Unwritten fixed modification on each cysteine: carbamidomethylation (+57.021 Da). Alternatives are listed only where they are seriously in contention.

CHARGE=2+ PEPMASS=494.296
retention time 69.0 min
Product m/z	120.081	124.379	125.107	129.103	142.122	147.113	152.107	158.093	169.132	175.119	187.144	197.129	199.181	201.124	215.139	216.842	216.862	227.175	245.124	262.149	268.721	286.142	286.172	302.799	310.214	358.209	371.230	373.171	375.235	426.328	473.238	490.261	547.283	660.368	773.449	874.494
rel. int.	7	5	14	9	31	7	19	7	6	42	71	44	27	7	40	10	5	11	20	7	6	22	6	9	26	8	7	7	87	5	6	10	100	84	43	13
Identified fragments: 158.093 y1-NH3 | 175.119 y1 | 187.144 a2 | 197.129 b2-H2O | 199.181 internal II-CO | 201.124 internal IS | 215.139 b2 | 227.175 internal II | 245.124 y2-NH3 | 262.149 y2 | 286.142 internal IGD | 310.214 b3-H2O | 358.209 y3-NH3 | 373.171 internal GDIS | 375.235 y3 | 473.238 y4-NH3 | 490.261 y4 | 547.283 y5 | 660.368 y6 | 773.449 y7 | 874.494 y8
Suggested sequence: LTIIGDISR (confidence 99%)
Modified residues: none; Chemical formula: C43H78N12O14; Theoretical neutral mass: 986.5760 Da; Protein match: Ditrans,polycis-undecaprenyl-diphosphate synthase ((2E,6E)-farnesyl-diphosphate specific) (uppS, B4F2C8); Location: 102-110; Observed mass: 986.577 Da; Residues whose order the peaks leave open: none

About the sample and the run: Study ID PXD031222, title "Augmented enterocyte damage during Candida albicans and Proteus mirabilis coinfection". Species in the dataset: Candida albicans and Proteus mirabilis HI4320. Conditions of this sample: strain: HI4320; medium: KBM cell culture medium; treatment: none (unconditioned medium); time: 5 h. Enzyme used for proteolysis: trypsin. Recorded on Q Exactive HF.